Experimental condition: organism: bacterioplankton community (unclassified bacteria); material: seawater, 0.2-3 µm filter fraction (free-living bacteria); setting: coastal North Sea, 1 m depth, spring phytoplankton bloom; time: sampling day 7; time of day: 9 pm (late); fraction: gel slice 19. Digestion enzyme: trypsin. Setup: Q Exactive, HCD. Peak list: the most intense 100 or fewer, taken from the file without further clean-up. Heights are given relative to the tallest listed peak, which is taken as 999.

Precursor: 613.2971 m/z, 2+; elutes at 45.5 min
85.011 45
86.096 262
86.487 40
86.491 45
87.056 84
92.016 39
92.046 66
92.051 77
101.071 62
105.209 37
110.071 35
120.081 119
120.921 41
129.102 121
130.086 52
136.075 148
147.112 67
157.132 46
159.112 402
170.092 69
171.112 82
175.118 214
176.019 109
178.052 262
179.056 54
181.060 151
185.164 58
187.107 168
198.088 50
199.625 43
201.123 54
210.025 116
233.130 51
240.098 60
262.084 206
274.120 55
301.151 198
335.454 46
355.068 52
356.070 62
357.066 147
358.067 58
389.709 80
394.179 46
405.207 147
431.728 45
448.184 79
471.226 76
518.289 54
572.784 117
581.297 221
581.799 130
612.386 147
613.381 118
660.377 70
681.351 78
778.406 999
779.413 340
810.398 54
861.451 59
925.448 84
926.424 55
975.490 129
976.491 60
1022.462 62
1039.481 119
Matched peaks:
y(1): 175.118
y(3): 405.207
y(4): 518.289
y(5): 681.351
y(6): 778.406
y(6)^2: 389.709
y(7): 925.448
y(8): 1039.481
b(2): 187.107
b(3): 301.151
b(4): 448.184
y(8)-CH4SO: 975.490
y(8)-NH3: 1022.462
a(2): 159.112
precursor-CH4SO^2: 581.297
internal NM[Oxidation]: 262.084
imm(L/I): 86.096
imm(N): 87.056
imm(Y): 136.075
precursor-CH4SO^2+i: 581.799
y(6)+i: 779.413
y(8)-CH4SO+i: 976.491
Best candidate: SVNM[Oxidation]PYITER, 99%
Calculated mass: 1224.5809 Da | Error: -1.0 ppm | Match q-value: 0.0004 | Order taken from the database: S1-V2, T8-E9